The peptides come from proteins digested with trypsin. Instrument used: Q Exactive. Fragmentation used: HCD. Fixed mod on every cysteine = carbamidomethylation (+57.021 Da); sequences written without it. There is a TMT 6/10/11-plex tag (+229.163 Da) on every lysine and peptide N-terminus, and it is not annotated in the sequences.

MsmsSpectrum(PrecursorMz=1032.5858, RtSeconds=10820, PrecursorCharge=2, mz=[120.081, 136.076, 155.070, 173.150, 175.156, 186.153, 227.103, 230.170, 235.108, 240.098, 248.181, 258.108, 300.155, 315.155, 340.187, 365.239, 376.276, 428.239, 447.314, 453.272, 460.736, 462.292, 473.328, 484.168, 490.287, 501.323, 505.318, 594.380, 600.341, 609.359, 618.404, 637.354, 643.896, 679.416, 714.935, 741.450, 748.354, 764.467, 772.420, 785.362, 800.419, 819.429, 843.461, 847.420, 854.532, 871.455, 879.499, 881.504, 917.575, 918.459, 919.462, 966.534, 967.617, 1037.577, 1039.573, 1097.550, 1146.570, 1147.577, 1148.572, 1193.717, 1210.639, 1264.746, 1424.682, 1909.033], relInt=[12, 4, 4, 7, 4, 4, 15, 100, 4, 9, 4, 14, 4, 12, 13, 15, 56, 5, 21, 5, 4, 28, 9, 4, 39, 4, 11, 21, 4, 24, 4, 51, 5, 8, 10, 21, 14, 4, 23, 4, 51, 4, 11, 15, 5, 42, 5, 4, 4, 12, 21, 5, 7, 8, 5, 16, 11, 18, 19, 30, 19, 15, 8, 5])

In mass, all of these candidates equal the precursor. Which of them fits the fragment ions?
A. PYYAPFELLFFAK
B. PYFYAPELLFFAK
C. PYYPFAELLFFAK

B, peptide PYFYAPELLFFAK. Totals of matched b and y ions: 9 for A, 14 for B and 9 for C.

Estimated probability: 99%
Annotated peaks: 120.081 = F immonium | 136.076 = Y immonium | 227.103 = PE internal | 230.170 = intact tag | 235.108 = YA internal | 340.187 = PEL internal | 376.276 = y1+ | 447.314 = y2+ | 453.272 = PELL internal | 462.292 = a2+ | 490.287 = b2+ | 594.380 = y3+ | 600.341 = PELLF internal | 609.359 = a3+ | 637.354 = b3+ | 741.450 = y4+ | 772.420 = a4+ | 800.419 = b4+ | 843.461 = a5+ | 854.532 = y5+ | 871.455 = b5+ | 967.617 = y6+ | 1097.550 = b7+ | 1193.717 = y8+ | 1210.639 = b8+ | 1264.746 = y9+